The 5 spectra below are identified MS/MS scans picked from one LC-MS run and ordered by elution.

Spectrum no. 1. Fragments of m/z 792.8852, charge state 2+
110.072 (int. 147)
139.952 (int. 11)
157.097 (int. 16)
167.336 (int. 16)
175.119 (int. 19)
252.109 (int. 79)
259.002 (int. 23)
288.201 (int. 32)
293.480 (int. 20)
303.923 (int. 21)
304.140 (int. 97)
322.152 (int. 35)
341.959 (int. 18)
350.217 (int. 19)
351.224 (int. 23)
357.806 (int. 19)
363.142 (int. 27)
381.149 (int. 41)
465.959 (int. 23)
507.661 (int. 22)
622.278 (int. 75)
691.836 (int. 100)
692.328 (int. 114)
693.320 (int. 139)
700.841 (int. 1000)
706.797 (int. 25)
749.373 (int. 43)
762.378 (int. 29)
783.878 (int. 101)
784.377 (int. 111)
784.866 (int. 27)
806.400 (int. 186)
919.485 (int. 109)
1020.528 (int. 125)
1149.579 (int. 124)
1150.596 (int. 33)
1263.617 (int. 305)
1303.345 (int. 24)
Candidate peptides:
- SPHNETILASSGTDR (firm, 99%)
Modified residues: none
Precursor neutral mass: 1583.756 Da
Matched peaks: 110.072 H immonium, 157.097 a2, 175.119 y1, 252.109 int. HN, 304.140 b3-H2O, 322.152 b3, 363.142 int. HNE-H2O, 381.149 int. HNE, 622.278 y6, 691.836 y13-H2O^2+, 692.328 y13-NH3^2+, 693.320 y7, 700.841 y13^2+, 749.373 y14^2+, 783.878 precursor-H2O^2+, 784.377 precursor-NH3^2+, 806.400 y8, 919.485 y9, 1020.528 y10, 1149.579 y11, 1263.617 y12

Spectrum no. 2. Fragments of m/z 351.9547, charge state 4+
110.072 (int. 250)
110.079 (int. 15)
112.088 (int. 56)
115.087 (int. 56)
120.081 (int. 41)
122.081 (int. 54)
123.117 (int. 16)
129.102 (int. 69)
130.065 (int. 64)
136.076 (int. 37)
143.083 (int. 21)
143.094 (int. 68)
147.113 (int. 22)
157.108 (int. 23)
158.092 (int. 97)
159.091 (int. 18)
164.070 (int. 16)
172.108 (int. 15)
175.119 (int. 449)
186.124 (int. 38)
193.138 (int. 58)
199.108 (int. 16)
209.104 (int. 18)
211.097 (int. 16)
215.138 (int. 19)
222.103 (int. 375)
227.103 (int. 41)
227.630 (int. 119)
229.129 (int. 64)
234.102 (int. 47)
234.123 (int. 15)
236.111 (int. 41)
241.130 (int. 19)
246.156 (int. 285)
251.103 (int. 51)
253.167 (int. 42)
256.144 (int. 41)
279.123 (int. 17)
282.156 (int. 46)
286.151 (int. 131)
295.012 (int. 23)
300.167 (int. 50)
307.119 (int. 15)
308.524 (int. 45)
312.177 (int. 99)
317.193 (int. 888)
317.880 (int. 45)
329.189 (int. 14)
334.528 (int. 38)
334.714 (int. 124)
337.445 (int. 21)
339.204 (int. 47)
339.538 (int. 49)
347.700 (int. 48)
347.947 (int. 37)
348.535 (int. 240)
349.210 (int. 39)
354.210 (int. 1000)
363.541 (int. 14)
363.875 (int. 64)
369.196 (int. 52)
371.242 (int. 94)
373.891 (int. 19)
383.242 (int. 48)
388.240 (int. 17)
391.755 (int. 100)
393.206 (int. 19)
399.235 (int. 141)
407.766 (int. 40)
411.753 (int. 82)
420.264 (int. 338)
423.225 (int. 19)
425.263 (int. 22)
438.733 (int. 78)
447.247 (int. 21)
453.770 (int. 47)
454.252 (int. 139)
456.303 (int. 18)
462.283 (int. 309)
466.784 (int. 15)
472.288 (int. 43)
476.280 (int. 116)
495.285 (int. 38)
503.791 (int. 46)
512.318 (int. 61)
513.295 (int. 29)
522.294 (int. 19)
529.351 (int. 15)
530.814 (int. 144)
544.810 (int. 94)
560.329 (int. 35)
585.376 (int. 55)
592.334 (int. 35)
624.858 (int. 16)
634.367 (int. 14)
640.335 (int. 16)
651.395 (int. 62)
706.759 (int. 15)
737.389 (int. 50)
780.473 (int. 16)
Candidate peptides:
- REILRPWHAAR (firm, 99%)
Modified residues: none
Organism: Homo sapiens
Precursor neutral mass: 1403.790 Da
Matched peaks: 110.072 H immonium, 112.088 R-NH3 immonium, 115.087 int. AA-CO, 143.083 int. AA, 157.108 y1-H2O, 158.092 y1-NH3, 159.091 W immonium, 175.119 y1, 209.104 int. HA, 227.630 y4^2+, 229.129 y2-NH3, 246.156 y2, 286.151 b2, 300.167 y3-NH3, 317.193 y3, 334.714 b5^2+, 347.700 precursor-NH3^4+, 363.541 b8^3+, 369.196 y6^2+, 371.242 a3, 373.891 y9^3+, 383.242 b6^2+, 399.235 b3, 438.733 y7-NH3^2+, 447.247 y7^2+, 454.252 y4, 476.280 b7^2+, 503.791 y8^2+, 512.318 b4, 544.810 b8^2+, 560.329 y9^2+, 624.858 y10^2+, 640.335 y5, 651.395 b5-NH3, 737.389 y6

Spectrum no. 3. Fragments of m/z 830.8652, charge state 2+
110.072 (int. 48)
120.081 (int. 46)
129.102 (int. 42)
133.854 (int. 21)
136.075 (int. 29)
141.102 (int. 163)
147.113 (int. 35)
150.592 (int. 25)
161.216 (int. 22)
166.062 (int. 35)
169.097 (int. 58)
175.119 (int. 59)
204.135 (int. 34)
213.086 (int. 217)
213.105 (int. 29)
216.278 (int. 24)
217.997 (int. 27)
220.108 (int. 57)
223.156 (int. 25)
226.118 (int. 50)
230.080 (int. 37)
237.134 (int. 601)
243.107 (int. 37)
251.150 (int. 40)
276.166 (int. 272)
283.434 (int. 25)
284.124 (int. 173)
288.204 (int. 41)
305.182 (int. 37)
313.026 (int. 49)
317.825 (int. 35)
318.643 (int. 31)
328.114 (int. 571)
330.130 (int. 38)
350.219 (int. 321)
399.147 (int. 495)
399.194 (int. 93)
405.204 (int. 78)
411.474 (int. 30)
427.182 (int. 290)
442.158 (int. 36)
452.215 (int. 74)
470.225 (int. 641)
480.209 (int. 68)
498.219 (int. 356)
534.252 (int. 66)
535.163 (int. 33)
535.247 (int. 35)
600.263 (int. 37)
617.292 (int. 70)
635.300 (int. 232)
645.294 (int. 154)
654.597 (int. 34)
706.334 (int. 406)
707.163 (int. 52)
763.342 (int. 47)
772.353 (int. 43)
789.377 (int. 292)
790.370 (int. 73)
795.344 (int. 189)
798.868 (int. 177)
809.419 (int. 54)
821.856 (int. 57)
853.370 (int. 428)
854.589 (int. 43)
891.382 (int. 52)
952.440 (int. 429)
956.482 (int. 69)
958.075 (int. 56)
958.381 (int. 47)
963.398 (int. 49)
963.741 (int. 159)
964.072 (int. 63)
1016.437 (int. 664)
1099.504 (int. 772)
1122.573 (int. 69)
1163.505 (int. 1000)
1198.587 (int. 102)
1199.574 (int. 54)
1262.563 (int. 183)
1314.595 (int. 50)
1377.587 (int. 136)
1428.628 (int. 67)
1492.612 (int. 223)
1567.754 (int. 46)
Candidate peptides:
- APDDVFYM[Oxidation]ATEETR (firm, 99%)
Modified residues: oxidation on M8
Organism: Homo sapiens
Precursor neutral mass: 1659.716 Da
Matched peaks: 120.081 F immonium, 136.075 Y immonium, 141.102 a2, 169.097 b2, 175.119 y1, 213.086 int. PD, 276.166 y2, 284.124 b3, 328.114 int. PDD, 330.130 int. DDV, 399.147 b4, 405.204 y3, 427.182 y7^2+, 470.225 a5, 480.209 b5-H2O, 498.219 b5, 534.252 y4, 617.292 y5-H2O, 635.300 y5, 645.294 b6, 706.334 y6, 763.342 y13-CH4SO^2+, 789.377 y7-CH4SO, 795.344 y13^2+, 821.856 precursor-H2O^2+, 853.370 y7, 891.382 b8-CH4SO, 952.440 y8-CH4SO, 1016.437 y8, 1099.504 y9-CH4SO, 1163.505 y9, 1262.563 y10, 1377.587 y11, 1428.628 y12-CH4SO, 1492.612 y12

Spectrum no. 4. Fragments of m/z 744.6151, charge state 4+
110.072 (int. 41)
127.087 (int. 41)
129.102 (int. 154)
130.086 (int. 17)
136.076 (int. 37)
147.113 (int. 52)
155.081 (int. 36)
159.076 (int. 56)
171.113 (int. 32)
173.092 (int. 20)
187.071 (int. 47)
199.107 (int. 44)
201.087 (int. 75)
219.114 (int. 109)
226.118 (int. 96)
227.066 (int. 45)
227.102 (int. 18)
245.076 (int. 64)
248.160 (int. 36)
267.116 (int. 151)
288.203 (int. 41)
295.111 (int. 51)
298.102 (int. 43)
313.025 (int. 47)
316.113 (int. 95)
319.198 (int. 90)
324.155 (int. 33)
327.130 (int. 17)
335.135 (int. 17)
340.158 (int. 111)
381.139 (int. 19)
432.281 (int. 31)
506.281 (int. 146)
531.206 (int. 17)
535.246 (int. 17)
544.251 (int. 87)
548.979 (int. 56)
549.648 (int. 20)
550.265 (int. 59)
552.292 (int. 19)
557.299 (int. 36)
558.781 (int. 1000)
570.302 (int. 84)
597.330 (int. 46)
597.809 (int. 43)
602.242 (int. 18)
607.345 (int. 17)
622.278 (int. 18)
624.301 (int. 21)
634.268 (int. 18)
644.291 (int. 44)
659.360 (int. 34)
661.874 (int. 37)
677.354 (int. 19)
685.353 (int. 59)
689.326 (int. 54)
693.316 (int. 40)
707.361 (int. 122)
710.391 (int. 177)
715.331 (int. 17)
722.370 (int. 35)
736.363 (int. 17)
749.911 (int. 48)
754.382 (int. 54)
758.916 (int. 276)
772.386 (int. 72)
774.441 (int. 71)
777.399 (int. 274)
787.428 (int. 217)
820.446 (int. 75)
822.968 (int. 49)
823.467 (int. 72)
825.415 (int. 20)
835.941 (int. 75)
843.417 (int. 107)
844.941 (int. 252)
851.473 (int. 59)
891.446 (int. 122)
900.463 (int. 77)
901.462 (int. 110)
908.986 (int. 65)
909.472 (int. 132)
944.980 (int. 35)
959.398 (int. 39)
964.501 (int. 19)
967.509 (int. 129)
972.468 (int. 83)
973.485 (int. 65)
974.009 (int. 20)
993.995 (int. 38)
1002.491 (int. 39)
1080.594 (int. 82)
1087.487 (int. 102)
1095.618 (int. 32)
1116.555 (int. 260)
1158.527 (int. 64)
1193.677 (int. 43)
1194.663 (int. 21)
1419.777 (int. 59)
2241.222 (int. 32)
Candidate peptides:
- KIGEEQSAEDAEDGPPELLFIHGGHTAK (firm, 99%)
Modified residues: none
Organism: Homo sapiens
Precursor neutral mass: 2974.431 Da
Matched peaks: 110.072 H immonium, 127.087 int. GP-CO, 129.102 y1-H2O, 130.086 y1-NH3, 147.113 y1, 155.081 int. GP, 159.076 int. SA, 171.113 int. IG, 173.092 int. TA, 187.071 int. GE, 199.107 int. PE-CO, 201.087 int. AE, 227.066 int. ED-H2O, 227.102 int. PE, 245.076 int. ED, 298.102 int. GEE-H2O, 316.113 int. GEE, 319.198 y3, 324.155 int. PPE, 506.281 y14^3+, 535.246 b10-H2O^2+, 544.251 b10^2+, 552.292 y6-H2O, 557.299 b5, 570.302 y6, 644.291 b12^2+, 661.874 y12^2+, 685.353 b6, 707.361 y7, 710.391 y13^2+, 749.911 y14-H2O^2+, 754.382 b7-H2O, 758.916 y14^2+, 772.386 b7, 787.428 y15^2+, 820.446 y8, 825.415 b8-H2O, 835.941 y16-H2O^2+, 843.417 b8, 844.941 y16^2+, 900.463 y17-H2O^2+, 909.472 y17^2+, 944.980 y18^2+, 967.509 y9, 972.468 b9, 993.995 y19-NH3^2+, 1002.491 y19^2+, 1080.594 y10, 1087.487 b10, 1158.527 b11, 1193.677 y11, 1419.777 y13

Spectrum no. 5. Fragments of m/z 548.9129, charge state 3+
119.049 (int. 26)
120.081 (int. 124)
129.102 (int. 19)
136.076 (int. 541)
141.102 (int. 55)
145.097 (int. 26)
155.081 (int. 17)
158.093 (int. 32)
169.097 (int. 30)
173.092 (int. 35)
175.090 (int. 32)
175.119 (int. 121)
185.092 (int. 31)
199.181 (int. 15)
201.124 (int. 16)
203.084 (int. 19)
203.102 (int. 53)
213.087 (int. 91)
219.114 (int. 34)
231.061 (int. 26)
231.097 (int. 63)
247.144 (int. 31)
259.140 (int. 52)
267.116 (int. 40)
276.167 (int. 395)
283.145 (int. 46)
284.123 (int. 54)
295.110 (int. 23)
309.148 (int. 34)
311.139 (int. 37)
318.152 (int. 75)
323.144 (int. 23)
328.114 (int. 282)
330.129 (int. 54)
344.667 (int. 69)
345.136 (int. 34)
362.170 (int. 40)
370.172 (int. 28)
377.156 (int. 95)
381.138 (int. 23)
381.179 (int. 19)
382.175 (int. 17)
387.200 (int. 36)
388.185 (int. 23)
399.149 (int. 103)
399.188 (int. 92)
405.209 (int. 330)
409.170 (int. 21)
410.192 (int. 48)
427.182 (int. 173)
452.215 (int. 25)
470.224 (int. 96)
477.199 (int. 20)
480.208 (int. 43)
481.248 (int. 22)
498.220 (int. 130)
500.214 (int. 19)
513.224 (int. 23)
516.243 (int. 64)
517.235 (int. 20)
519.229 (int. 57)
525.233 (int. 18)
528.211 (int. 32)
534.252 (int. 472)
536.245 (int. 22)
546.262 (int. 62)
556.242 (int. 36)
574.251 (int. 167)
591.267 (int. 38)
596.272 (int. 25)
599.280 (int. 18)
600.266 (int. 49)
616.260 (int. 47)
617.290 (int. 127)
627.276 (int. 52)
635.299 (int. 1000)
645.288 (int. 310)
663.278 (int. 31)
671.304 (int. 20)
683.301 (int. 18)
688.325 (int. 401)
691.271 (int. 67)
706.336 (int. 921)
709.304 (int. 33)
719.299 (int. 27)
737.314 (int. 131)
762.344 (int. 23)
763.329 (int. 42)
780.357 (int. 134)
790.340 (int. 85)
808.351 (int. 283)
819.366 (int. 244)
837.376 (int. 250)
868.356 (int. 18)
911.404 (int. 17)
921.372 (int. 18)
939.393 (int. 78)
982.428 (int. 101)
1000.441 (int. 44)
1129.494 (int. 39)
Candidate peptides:
- APDDVFYMATEETR (firm, 99%)
Modified residues: none
Organism: Homo sapiens
Precursor neutral mass: 1643.717 Da
Matched peaks: 120.081 F immonium, 136.076 Y immonium, 141.102 a2, 145.097 int. AT-CO, 155.081 int. AT-H2O, 158.093 y1-NH3, 169.097 b2, 173.092 int. AT, 175.090 int. MA-CO, 175.119 y1, 185.092 int. PD-CO, 203.084 int. MA, 203.102 int. TE-CO, 213.087 int. PD, 231.061 int. DD, 231.097 int. TE, 247.144 int. VF, 259.140 y2-NH3, 267.116 int. YM-CO, 276.167 y2, 283.145 int. FY-CO, 284.123 b3, 295.110 int. YM, 309.148 y5-H2O^2+, 311.139 int. FY, 318.152 y5^2+, 328.114 int. PDD, 330.129 int. DDV, 344.667 y6-H2O^2+, 362.170 int. DVF, 381.138 b4-H2O, 387.200 y3-H2O, 388.185 y3-NH3, 399.149 b4, 405.209 y3, 427.182 int. PDDV, 470.224 a5, 477.199 int. DDVF, 480.208 b5-H2O, 498.220 b5, 516.243 y4-H2O, 525.233 y13^3+, 534.252 y4, 574.251 int. PDDVF, 617.290 y5-H2O, 627.276 b6-H2O, 635.299 y5, 645.288 b6, 688.325 y6-H2O, 706.336 y6, 737.314 int. PDDVFY, 780.357 a7, 790.340 b7-H2O, 808.351 b7, 819.366 y7-H2O, 837.376 y7, 921.372 b8-H2O, 939.393 b8, 982.428 y8-H2O, 1000.441 y8, 1129.494 y9-H2O

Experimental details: The sample was obtained from Homo sapiens. How were the ions fragmented? By HCD.